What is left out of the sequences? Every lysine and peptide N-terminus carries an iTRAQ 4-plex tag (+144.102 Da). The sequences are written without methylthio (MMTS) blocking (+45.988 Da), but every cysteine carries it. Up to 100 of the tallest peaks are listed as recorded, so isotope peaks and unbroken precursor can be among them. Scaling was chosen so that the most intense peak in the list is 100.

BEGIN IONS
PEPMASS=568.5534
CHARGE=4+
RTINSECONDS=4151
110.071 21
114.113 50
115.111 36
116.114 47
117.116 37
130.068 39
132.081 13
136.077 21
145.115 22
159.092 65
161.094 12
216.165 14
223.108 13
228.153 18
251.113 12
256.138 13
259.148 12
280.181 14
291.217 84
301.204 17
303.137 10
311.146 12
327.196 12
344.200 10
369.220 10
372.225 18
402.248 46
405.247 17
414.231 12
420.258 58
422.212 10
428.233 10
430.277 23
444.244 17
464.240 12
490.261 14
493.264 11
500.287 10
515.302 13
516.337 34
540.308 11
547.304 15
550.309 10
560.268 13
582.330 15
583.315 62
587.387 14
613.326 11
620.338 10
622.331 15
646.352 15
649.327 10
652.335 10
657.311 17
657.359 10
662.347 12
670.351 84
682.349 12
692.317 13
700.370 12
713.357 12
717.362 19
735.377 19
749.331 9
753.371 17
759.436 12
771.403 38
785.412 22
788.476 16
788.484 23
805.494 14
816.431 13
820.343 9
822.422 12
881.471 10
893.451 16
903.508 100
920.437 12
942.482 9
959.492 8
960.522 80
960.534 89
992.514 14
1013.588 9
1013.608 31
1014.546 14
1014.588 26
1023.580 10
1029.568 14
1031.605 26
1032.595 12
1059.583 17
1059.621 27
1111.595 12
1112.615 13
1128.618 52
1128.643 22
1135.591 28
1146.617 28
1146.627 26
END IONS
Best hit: VKASNDGVSPAWTSYEK
Probability: 99%
Other possibilities: n/a
Modified residues: only the fixed ones | Molecular formula: C93[13C]9H159N24[15N]3O31 | Monoisotopic mass: 2270.1908 Da | Share of listed intensity explained: 44% | Bonds covered: 10 of 16 | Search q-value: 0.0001 | Order taken from the database: V1-N5, P10-W12
Labelled peaks: reporter ion = 114.113; reporter ion = 115.111; reporter ion = 116.114; reporter ion = 117.116; Imm-Y = 136.077; Imm-W = 159.092; y1 = 291.217; y2-H2O = 402.248; y2 = 420.258; y3 = 583.315; y4-H2O = 652.335; y4 = 670.351; y5 = 771.403; b5 = 788.484; b6 = 903.508; b7 = 960.534; a8 = 1031.605; b8 = 1059.621; b9-H2O = 1128.618; b9 = 1146.627

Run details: Species of origin: Acidithiobacillus ferrooxidans ATCC 53993. Peptides were produced with trypsin as the protease. Acquired on TripleTOF 5600.